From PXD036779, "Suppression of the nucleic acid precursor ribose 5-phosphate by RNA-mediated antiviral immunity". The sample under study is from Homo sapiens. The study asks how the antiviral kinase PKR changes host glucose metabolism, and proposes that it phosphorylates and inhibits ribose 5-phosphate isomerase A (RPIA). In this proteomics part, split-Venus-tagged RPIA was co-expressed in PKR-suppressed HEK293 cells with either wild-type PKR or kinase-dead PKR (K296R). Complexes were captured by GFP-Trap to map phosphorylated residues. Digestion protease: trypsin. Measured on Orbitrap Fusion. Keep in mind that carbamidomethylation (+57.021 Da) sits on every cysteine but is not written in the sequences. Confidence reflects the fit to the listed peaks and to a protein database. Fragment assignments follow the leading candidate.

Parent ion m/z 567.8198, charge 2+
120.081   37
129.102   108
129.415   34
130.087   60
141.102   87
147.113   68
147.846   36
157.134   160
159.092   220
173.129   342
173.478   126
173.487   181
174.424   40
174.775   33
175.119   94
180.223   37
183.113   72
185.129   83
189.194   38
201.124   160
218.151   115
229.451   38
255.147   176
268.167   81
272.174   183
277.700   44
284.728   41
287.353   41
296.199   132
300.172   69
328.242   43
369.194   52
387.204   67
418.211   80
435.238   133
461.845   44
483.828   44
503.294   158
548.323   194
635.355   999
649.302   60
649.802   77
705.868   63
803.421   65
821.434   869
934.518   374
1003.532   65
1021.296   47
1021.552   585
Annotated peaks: 175.119 (y1); 272.174 (y2); 435.238 (y3); 548.323 (y4); 635.355 (y5); 821.434 (y6); 934.518 (y7); 1021.552 (y8); 201.124 (b2); 255.147 (y2-NH3); 418.211 (y3-NH3); 803.421 (y6-H2O); 1003.532 (y8-H2O); 183.113 (b2-H2O); 296.199 (b3-H2O); 173.129 (a2); 300.172 (internal-LW); 369.194 (internal-SLW-H2O); 387.204 (internal-SLW); 159.092 (imm(W))
Rank 1: ISLWSLYPR
Estimated confidence: firm, 99%
Chemical formula: C55H83N13O13
Precursor error: +1.5 ppm
Bonds covered: 8 of 8
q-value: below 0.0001
Taxon: Homo sapiens
Measured neutral mass: 1133.625 Da